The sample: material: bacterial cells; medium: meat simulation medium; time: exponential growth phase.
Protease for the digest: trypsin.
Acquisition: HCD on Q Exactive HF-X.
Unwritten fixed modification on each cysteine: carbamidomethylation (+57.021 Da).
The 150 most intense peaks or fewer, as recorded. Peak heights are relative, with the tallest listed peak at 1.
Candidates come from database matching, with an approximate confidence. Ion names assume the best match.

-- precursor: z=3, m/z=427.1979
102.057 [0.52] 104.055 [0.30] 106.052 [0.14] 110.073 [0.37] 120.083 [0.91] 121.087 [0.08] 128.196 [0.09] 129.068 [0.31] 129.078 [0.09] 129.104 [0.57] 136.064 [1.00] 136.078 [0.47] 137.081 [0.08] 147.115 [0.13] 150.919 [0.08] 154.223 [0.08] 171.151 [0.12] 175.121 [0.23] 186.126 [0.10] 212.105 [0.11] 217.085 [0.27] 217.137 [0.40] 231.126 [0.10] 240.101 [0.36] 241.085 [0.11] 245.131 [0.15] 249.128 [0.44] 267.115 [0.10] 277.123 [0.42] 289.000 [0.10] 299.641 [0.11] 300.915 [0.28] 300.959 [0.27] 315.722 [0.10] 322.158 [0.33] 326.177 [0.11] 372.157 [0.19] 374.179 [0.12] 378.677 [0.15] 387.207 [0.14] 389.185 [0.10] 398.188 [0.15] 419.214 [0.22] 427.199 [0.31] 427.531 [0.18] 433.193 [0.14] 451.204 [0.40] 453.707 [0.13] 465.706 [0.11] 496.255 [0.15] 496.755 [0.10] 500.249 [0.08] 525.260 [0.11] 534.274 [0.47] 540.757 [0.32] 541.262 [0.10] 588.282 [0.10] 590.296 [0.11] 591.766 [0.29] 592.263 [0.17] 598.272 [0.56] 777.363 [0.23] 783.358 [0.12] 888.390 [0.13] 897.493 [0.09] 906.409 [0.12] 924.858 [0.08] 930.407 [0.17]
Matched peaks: 106.05 y(1), 372.16 y(3), 500.25 y(4), 777.36 y(7), 389.19 y(7)^2, 906.41 y(8), 453.71 y(8)^2, 591.77 y(10)^2, 245.13 b(2), 374.18 b(3), 217.09 y(2)-H2O, 888.39 y(8)-H2O, 217.14 a(2), 427.20 prec^3, 102.06 imm E, 110.07 imm H, 120.08 imm F, 136.08 imm Y, 121.09 imm F isotope, 137.08 imm Y isotope, 427.53 prec^3 isotope, 592.26 y(10)^2 isotope
Possible peptides:
#1 PFEEGGYKHES, probability 99%
Modifications: none | Calculated mass: 1278.5517 Da | Matched intensity: 36% | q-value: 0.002 | Protein match: Cytochrome bb' ubiquinol oxidase (Subunit I) (cydA, A0A1D2KF79) | Position in protein: 462-472 | Neutral mass: 1278.572 Da